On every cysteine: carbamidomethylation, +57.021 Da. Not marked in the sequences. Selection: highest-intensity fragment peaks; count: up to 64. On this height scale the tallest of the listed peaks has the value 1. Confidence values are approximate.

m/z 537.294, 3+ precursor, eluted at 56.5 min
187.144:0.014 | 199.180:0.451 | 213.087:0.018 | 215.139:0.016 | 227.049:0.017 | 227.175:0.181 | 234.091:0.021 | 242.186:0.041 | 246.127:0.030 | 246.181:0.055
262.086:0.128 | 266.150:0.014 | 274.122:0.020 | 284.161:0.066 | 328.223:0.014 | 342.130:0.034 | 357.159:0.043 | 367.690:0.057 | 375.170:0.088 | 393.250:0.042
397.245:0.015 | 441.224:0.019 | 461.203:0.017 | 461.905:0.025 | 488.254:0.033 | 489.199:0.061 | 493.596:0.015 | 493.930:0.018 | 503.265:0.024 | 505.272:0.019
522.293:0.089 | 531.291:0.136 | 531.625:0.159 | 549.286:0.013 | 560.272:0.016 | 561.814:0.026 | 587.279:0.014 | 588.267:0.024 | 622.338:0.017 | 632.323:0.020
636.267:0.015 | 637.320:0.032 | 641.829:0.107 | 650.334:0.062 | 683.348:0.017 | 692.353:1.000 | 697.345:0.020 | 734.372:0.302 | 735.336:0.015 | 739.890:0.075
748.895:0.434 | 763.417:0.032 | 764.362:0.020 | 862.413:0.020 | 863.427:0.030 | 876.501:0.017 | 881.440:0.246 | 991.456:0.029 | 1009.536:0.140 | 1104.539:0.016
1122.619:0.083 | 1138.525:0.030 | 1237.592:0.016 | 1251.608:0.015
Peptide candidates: {"ILTCLKFPDEFVK": "99%"}
Theoretical neutral mass: 1608.8586 Da
Matched intensity: 89%
Bond coverage: 11 of 12
Measured neutral mass: 1608.860 Da
Order taken from the database: V12-K13
Assignments: 187.144 int(LT-CO), 199.180 a(2), 213.087 int(PD), 215.139 int(LT), 227.175 b(2), 234.091 int(TC-CO), 242.186 int(LK), 246.127 int(CL-CO), 246.181 y(2), 262.086 int(TC), 274.122 int(CL), 328.223 b(3), 342.130 int(PDE), 357.159 int(LTC-H2O), 367.690 y(6)++, 375.170 int(LTC), 393.250 y(3), 441.224 y(7)++, 461.905 y(11)+++, 488.254 b(4), 489.199 int(FPDE), 503.265 int(TCLK), 505.272 y(8)++, 522.293 y(4), 531.291 parent-H2O+++, 531.625 parent-H2O+++ isotope, 549.286 int(CLKF), 561.814 y(9)++, 588.267 int(PDEFV), 637.320 y(5), 641.829 y(10)++, 683.348 y(11)-H2O++, 692.353 y(11)++, 734.372 y(6), 739.890 y(12)-H2O++, 748.895 y(12)++, 863.427 y(7)-H2O, 876.501 b(7), 881.440 y(7), 1009.536 y(8), 1122.619 y(9)

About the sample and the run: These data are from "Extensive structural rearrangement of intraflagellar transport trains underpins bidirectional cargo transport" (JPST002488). Species of origin: Chlamydomonas reinhardtii. Recorded for this sample: strain: CC-4422 (dhc1b-3, mt+); genotype: dhc1b-3 temperature-sensitive dynein-2 heavy chain mutant; material: cilia; treatment: 34 °C for 10 hours, in situ DSSO cross-linking; medium: Tris-acetate-phosphate (TAP); extract: DSSO cross-linked peptides, size exclusion chromatography fraction; fraction: SEC C4. The digesting enzyme was trypsin. Spectra from Orbitrap Eclipse.